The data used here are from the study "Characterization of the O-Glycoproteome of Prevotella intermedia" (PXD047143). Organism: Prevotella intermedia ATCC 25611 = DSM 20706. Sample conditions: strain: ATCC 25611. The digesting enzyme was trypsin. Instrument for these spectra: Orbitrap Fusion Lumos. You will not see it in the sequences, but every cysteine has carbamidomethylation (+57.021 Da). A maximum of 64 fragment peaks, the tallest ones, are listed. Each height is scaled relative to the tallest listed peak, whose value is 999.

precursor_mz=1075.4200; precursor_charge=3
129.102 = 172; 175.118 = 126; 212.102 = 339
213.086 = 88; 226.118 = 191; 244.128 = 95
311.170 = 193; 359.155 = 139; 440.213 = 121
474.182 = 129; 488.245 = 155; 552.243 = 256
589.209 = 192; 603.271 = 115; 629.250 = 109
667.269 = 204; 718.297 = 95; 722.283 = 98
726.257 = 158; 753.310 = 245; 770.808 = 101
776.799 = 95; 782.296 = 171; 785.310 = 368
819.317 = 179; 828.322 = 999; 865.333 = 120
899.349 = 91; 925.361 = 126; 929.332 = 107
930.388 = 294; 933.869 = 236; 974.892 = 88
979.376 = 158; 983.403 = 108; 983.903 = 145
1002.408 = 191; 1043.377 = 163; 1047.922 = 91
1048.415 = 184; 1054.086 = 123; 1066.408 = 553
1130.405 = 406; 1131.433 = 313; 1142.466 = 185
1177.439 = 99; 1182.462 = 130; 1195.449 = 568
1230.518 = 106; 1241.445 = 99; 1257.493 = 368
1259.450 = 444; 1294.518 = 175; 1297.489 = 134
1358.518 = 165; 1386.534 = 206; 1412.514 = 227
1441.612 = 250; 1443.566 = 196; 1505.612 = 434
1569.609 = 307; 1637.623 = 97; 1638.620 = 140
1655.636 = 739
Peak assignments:
175.118  y1
212.102  int PN
213.086  int PD
226.118  b2-H2O
244.128  b2
311.170  int PNV
359.155  b3
440.213  int PNVE
474.182  b4
488.245  y4-CH4SO
552.243  y4
589.209  b5
603.271  y5-CH4SO
629.250  b11 2+
667.269  y5
718.297  y6-CH4SO
722.283  b13 2+
753.310  y13-CH4SO 2+
770.808  b14 2+
776.799  y13-NH3 2+
782.296  y6
785.310  y13 2+
819.317  b15-H2O 2+
828.322  b15 2+
865.333  y7-CH4SO
925.361  b17-NH3 2+
929.332  y7
930.388  b8
933.869  b17 2+
974.892  b18-NH3 2+
979.376  y8-CH4SO
983.403  b18 2+
983.903  b18 2+ M+1
1043.377  y8
1047.922  b19 2+
1048.415  b19 2+ M+1
1054.086  prec-CH4SO 3+
1066.408  y9-CH4SO
1130.405  y9
1142.466  b10
1195.449  y10-CH4SO
1241.445  y10-H2O
1257.493  b11
1259.450  y10
1294.518  y11-CH4SO
1358.518  y11
1386.534  b12
1443.566  b13
1505.612  y13-CH4SO
1569.609  y13
1637.623  b15-H2O
1638.620  b15-NH3
1655.636  b15
Interpretation: DKDDDNARPDDEGPDPNVESNM[Oxidation]DDTM[Oxidation]ER (99%)
PTMs: oxidation on M22 and oxidation on M26
Theoretical neutral mass: 3223.2426 Da
Mass error: -1.4 ppm
Explained intensity: 86%
Bonds covered: 20 of 27
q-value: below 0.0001